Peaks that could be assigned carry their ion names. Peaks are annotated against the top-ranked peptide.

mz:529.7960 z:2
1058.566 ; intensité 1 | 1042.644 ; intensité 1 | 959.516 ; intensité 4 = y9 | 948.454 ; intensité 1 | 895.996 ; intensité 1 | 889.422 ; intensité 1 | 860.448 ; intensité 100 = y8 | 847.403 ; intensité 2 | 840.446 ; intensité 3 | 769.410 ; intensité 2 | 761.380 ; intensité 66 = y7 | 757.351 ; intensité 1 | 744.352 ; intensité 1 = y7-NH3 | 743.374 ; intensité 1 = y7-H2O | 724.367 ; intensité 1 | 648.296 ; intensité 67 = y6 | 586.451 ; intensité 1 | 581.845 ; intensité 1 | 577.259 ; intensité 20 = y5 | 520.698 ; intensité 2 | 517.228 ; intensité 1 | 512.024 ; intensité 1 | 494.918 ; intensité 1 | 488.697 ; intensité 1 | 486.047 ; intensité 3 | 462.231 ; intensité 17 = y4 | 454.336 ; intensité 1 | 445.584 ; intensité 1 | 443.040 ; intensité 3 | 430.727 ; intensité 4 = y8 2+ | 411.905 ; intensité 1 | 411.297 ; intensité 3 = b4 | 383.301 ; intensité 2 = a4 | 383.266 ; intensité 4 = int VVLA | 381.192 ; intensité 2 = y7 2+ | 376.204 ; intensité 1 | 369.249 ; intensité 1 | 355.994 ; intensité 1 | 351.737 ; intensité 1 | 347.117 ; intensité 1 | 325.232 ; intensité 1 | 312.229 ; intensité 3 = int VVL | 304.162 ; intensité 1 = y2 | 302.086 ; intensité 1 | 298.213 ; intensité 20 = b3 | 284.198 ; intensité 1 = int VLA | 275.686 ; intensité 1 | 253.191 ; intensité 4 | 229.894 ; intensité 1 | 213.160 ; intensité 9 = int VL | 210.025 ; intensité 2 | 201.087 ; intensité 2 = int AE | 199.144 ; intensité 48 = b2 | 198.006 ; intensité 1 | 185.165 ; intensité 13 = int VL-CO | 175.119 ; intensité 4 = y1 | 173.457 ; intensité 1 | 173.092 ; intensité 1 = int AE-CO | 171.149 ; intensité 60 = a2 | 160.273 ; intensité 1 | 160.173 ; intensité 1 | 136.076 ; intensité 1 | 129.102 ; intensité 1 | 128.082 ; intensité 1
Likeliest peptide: VVVLADSAER
Match probability: 99%
Next best: none found
Mods: none
Theoretical neutral mass: 1057.5768 Da
Mass error: +0.6 ppm
Intensity explained: 89%
Cleavages seen: 8 of 9
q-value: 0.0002
Source protein: ATP synthase epsilon chain (atpC, Q3ZZT6)
Protein's organism: Dehalococcoides mccartyi

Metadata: The specimen is from Dehalococcoides mccartyi CBDB1. Sample details: strain: CBDB1; material: cells; medium: carbonate-buffered synthetic medium with acetate, hydrogen and 1,2,3-trichlorobenzene. Peptides were generated by digestion with trypsin.